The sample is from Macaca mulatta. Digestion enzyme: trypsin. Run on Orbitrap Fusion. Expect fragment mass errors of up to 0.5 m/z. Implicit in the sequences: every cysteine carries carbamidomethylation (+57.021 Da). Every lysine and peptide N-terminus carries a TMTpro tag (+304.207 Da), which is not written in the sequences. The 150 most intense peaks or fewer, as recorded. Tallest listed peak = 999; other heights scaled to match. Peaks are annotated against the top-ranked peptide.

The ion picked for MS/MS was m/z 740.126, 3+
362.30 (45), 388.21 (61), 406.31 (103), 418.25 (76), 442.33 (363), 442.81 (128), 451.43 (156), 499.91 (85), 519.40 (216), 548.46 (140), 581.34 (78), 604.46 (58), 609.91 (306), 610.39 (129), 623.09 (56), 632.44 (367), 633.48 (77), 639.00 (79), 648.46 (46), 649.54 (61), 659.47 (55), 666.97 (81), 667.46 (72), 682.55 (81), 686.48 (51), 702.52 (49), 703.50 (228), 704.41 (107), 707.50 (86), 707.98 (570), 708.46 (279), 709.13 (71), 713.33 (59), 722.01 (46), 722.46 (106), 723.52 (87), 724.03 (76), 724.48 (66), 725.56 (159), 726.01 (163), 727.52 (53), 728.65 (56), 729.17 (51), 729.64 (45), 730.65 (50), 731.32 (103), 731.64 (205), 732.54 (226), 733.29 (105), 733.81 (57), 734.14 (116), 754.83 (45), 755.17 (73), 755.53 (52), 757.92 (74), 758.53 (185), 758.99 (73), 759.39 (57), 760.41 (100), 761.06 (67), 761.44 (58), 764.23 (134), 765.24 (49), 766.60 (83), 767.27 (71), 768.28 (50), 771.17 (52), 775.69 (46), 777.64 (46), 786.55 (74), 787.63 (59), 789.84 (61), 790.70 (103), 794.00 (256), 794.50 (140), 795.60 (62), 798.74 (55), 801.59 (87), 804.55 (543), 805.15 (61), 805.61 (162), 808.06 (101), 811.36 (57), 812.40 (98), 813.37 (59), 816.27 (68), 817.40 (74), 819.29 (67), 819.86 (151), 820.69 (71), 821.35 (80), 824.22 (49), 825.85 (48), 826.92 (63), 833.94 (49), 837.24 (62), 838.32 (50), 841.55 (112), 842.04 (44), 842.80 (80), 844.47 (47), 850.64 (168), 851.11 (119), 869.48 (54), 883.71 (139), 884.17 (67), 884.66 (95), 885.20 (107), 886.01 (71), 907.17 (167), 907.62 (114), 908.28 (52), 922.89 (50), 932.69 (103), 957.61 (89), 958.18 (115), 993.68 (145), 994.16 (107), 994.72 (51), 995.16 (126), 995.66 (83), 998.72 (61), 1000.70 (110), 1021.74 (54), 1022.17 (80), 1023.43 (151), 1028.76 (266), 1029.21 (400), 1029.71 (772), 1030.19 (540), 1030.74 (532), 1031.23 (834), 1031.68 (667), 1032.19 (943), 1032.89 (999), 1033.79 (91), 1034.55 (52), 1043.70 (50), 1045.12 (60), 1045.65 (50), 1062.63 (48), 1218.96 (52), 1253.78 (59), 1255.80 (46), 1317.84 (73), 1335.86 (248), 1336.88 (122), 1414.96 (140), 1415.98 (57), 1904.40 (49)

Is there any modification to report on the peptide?
No.

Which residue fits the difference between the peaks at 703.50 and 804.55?
The difference is 101.05, which corresponds to threonine (T), residue mass 101.05.

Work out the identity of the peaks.
707.98: y7^2; 804.55: b5; 632.44: b3; 442.33: b6-H2O^2 or y2^2; 609.91: y5^2; 794.00: y9^2; 1335.86: b10; 703.50: b4; 519.40: b2; 758.53: y8^2; 850.64: y10^2; 907.17: y11^2; 451.43: y1 or b6^2; 1414.96: y7; 883.71: y2; 1336.88: b10 iso1; 734.14: p-H2O^3; 841.55: y10-H2O^2; 1000.70: b7; 704.41: b4 iso1; 406.31: b1; 499.91: y3^2; 633.48: b3 iso1; 786.55: b5-H2O; 1317.84: y6; 998.72: y3; 604.46: a3; 1415.98: y7 iso1

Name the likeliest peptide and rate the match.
{"TLIATPVGYDKK": "99%"}

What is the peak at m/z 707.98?
mz=707.98; ion=y7^2; description=the last 7 residues (PVGYDKK), charge 2+

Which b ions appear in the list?
b1, b2, b3, b4, b5, b7 and b10.

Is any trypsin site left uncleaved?
missed=1; after K11.

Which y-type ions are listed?
y2, y3, y5, y6, y7, y8, y9, y10 and y11.